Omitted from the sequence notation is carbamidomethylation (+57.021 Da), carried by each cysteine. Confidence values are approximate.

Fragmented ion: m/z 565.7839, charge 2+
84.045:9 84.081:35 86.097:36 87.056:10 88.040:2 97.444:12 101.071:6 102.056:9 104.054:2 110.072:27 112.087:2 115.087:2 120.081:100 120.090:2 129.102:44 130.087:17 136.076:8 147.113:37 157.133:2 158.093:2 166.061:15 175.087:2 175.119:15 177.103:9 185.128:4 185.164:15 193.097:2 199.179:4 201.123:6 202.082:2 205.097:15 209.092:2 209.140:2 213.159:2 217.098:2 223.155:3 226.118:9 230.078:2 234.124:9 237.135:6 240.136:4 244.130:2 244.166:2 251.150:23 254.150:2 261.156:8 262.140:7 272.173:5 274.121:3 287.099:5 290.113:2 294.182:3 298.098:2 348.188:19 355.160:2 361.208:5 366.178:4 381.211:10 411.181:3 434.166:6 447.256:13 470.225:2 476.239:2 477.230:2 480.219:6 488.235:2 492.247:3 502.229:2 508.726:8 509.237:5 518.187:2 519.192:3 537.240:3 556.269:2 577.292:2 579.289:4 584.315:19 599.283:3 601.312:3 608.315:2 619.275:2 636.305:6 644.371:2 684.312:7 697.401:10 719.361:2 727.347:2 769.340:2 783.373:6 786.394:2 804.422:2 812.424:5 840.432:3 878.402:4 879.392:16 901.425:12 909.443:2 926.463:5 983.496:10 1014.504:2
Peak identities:
147.113: y1
261.156: y2
348.188: y3
447.256: y4
584.315: y5
697.401: y6
812.424: y7
926.463: y8
983.496: y9
492.247: y9(2+)
205.097: b2
434.166: b4
684.312: b6
783.373: b7
129.102: y1-H2O
130.087: y1-NH3
244.130: y2-NH3
909.443: y8-NH3
177.103: a2
202.082: int(SN)
209.140: int(HV-CO)
223.155: int(LH-CO)
230.078: int(ND)
237.135: int(HV)
251.150: int(LH)
287.099: int(GND)
366.178: int(DLH)
480.219: int(NDLH)
84.081: Imm-K-NH3
86.097: Imm-L/I
87.056: Imm-N
88.040: Imm-D
110.072: Imm-H
120.081: Imm-F
Peptide matches:
#1 FGNDLHVSNK [confident]
PTMs: none | Formula: C49H75N15O16 | Precursor error: +1.4 ppm | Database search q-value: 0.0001

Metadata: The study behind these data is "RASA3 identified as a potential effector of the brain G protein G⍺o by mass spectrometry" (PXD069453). The biological material was derived from Mus musculus. The sample: material: whole brain lysate immunoprecipitate; treatment: control IgG IP; extract: gel plug in-gel tryptic digest. The peptides result from digestion with trypsin. The instrument in this experiment was Q Exactive Plus; ions were fragmented by HCD.